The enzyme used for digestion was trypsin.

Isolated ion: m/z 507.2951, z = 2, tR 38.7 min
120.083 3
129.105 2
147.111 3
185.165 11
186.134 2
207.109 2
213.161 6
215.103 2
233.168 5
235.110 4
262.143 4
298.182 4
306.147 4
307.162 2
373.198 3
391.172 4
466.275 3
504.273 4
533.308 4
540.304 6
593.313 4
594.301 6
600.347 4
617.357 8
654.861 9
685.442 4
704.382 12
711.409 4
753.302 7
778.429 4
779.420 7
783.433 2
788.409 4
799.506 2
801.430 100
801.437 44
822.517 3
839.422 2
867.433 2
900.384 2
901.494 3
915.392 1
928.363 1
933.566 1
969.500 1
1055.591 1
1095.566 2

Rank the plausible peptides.
1) LVPSLLEDK	99%

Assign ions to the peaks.
y1-H2O at 129.105; y1 at 147.111; a2 at 185.165; b2 at 213.161; y2 at 262.143; int(PSL) at 298.182; y3 at 391.172; y4 at 504.273; int(PSLLE) at 540.304; y5-NH3 at 600.347; y5 at 617.357; y6 at 704.382; y7-H2O at 783.433; y7 at 801.437

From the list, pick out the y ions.
y1, y2, y3, y4, y5, y6 and y7.